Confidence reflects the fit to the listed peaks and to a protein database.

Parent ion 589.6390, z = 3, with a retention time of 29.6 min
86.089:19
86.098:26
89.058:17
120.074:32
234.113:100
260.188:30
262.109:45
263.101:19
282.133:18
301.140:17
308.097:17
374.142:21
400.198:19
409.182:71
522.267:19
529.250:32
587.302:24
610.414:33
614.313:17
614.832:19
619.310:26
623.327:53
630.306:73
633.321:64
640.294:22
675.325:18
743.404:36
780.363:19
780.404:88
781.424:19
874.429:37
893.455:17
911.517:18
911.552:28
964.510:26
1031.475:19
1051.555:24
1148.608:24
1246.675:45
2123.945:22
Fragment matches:
y5 633.321
y6 780.404
y8 964.510
y9 1051.555
y10 1148.608
y11²⁺ 623.327
b3 409.182
b4 522.267
b5 619.310
b8 874.429
y11-H2O²⁺ 614.313
y11-NH3²⁺ 614.832
int. C[Carbamidomethyl]NV 374.142
imm. L/I 86.098
Match: [Carbamidomethyl]-GFFIPPSALFC[Carbamidomethyl]NVLK - 0.70; or something unlisted - 0.30
Observed mass: 1765.895 Da

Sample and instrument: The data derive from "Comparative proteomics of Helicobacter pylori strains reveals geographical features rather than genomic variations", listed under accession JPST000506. Recorded for this sample: organism: Helicobacter pylori. Digestion of the proteins employed trypsin.